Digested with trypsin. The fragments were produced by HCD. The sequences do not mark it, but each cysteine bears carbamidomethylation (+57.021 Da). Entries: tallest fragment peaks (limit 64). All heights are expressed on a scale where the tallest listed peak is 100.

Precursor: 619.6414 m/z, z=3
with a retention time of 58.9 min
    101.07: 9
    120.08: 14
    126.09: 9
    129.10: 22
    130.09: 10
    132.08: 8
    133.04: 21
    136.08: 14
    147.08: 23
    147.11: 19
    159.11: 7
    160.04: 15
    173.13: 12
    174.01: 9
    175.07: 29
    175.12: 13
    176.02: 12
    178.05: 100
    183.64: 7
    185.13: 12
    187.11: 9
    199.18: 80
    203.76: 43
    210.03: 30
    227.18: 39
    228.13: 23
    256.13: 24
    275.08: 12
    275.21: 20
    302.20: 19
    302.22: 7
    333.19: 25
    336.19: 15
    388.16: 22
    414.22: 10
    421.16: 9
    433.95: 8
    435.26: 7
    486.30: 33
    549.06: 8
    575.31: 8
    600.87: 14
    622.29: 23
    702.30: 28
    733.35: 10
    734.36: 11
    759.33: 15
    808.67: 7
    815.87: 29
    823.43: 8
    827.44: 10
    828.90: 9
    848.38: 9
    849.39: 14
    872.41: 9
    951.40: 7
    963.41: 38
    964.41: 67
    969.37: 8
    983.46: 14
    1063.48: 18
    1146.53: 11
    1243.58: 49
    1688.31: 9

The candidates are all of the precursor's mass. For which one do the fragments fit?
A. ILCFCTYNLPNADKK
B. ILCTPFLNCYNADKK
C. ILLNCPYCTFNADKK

C

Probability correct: 99%
Matched peaks: imm. F at 120.08 | y1-H2O at 129.10 | y1-NH3 at 130.09 | imm. C(cam) at 133.04 | imm. Y at 136.08 | y1 at 147.11 | y3-NH3++ at 187.11 | a2 at 199.18 | b2 at 227.18 | y2 at 275.21 | internal-LNC at 388.16 | internal-CPY at 421.16 | y5 at 575.31 | y10++ at 622.29 | y11++ at 702.30 | y12++ at 759.33 | y13++ at 815.87 | y7 at 823.43 | y14++ at 872.41 | y8 at 983.46 | y9 at 1146.53 | y10 at 1243.58